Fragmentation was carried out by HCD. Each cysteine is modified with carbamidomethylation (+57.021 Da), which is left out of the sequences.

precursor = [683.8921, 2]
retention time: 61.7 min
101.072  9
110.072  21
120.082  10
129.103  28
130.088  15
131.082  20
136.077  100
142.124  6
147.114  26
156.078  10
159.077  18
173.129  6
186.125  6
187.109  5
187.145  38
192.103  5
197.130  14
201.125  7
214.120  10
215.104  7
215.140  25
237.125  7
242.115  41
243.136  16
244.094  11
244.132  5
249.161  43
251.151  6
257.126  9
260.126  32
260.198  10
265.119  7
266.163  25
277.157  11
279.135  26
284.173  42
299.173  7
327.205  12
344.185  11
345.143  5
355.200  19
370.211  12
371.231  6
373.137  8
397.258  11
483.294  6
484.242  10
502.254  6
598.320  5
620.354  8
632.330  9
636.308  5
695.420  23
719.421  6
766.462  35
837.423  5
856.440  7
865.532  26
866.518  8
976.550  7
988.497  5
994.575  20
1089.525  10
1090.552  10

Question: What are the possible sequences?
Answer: SATLEVAGQLIHK, probability 99%

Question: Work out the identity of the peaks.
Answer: {"Imm-Q": 101.072, "Imm-H": 110.072, "y1-18": 129.103, "y1-17": 130.088, "a2": 131.082, "y1": 147.114, "b2": 159.077, "b3-18": 242.115, "int(AGQ)": 257.126, "b3": 260.126, "y2-18": 266.163, "y2": 284.173, "int(GQL)": 299.173, "int(TLE)": 344.185, "b4-18": 355.200, "int(AGQL)": 370.211, "y3": 397.258, "b5-18": 484.242, "b5": 502.254, "y6": 695.420, "y7": 766.462, "y8": 865.532, "y9": 994.575}

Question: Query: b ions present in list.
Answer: b2, b3 and b5.